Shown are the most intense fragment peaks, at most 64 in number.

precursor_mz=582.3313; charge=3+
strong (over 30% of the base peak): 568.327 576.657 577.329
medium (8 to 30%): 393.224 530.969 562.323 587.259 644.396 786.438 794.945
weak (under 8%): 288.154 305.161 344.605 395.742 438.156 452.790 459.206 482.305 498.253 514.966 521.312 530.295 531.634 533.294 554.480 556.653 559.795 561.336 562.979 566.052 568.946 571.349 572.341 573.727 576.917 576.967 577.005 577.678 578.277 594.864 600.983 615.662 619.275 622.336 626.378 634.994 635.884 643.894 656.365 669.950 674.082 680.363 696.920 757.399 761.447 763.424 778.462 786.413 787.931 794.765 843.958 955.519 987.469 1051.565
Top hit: (ac)-MERQVLRLRQAFR (probable)
PTMs: acetylation on the N-terminus | Theoretical neutral mass: 1743.9679 Da | Precursor mass error: +2.4 ppm | Cleavages seen: 4 of 12
Ion assignments: {"y3": 393.224, "y6++": 395.742, "y10++": 643.894, "b3": 459.206, "b4": 587.259, "b7": 955.519, "y2-NH3": 305.161, "y9-NH3++": 571.349, "b8-NH3": 1051.565, "prec-NH3+++": 576.657}

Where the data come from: Sample organism: Mus musculus. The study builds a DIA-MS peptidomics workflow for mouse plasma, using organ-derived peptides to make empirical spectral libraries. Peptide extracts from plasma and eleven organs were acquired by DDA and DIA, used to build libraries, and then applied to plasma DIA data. Conditions of this sample: material: liver; extract: endogenous peptide extract. No enzymatic digestion preceded the measurement of these peptides. The experiment used timsTOF HT as its mass spectrometer.